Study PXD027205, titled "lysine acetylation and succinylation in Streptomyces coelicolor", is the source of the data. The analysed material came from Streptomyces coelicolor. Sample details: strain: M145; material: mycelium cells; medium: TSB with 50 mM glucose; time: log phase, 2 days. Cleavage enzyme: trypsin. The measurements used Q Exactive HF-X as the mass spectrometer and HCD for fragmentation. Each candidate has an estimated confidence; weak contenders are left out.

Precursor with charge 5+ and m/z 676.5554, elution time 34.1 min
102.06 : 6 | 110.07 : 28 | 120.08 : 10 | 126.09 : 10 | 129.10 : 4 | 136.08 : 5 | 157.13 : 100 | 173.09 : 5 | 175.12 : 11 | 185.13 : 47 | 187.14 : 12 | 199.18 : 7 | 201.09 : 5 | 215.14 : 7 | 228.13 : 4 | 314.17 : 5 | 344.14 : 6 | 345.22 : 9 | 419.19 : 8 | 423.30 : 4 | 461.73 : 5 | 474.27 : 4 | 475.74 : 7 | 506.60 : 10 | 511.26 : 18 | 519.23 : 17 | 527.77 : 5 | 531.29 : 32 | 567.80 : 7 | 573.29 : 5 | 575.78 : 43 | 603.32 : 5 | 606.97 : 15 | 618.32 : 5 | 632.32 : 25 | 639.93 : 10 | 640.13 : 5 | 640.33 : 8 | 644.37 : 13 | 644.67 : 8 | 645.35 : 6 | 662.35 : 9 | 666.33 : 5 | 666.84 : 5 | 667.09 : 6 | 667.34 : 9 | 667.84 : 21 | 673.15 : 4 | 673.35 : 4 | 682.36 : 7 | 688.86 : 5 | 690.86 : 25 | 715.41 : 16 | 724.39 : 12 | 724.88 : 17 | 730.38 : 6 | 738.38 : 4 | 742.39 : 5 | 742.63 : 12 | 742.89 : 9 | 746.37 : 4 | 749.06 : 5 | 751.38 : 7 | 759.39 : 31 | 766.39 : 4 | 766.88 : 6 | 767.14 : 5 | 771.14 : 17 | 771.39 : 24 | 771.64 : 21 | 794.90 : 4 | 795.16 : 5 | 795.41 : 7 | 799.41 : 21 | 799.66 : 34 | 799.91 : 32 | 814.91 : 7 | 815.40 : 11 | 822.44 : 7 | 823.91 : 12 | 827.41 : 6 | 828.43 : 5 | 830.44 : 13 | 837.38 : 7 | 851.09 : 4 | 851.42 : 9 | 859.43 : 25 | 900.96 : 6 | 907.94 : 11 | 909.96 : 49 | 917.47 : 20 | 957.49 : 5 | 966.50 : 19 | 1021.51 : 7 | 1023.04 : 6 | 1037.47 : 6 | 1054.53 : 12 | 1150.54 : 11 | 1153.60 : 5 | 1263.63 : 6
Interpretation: ALLDAHRDEIAELITAEHGK[Acetyl]VHSDALGEVAR (confidence 0.99)
Elemental formula: C145H236N44O49; Error: +2.3 ppm; Intensity explained: 57%; Backbone bonds with an ion: 22 of 30; Taxon: Streptomyces coelicolor; Neutral mass: 3377.741 Da; Order not fixed by the main ion series: A1-L2, L3-E9, V29-A30
Fragment annotation: 175.12 -> y1 +R | 345.22 -> y3 +VA | 474.27 -> y4 +E | 531.29 -> y5 +G | 644.37 -> y6 +L | 715.41 -> y7 +A | 830.44 -> y8 +D | 917.47 -> y9 +S | 1054.53 -> y10 +H | 527.77 -> y10^2+ | 1153.60 -> y11 +V | 662.35 -> y12^2+ +K[Acetyl] | 690.86 -> y13^2+ +G | 759.39 -> y14^2+ +H | 506.60 -> y14^3+ | 823.91 -> y15^2+ +E | 859.43 -> y16^2+ +A | 573.29 -> y16^3+ | 909.96 -> y17^2+ +T | 606.97 -> y17^3+ | 966.50 -> y18^2+ +I | 644.67 -> y18^3+ | 1023.04 -> y19^2+ +L | 682.36 -> y19^3+ | 749.06 -> y21^3+ +AE | 185.13 -> b2 +AL | 1021.51 -> b9 | 511.26 -> b9^2+ | 567.80 -> b10^2+ +I | 603.32 -> b11^2+ +A | 667.84 -> b12^2+ +E | 814.91 -> y15-18^2+ | 815.40 -> y15-17^2+ | 900.96 -> y17-18^2+ | 957.49 -> y18-18^2+ | 822.44 -> b15-18^2+ | 157.13 -> a2 | 673.15 -> prec-17^5+ | 173.09 -> int(TA) | 187.14 -> int(IT-28) | 201.09 -> int(AE) | 215.14 -> int(IT) | 228.13 -> int(GK[Acetyl]) | 314.17 -> int(EIA) | 102.06 -> Imm-E | 110.07 -> Imm-H | 126.09 -> Imm-K(ac)-17 | 673.35 -> prec-17^5+ 13C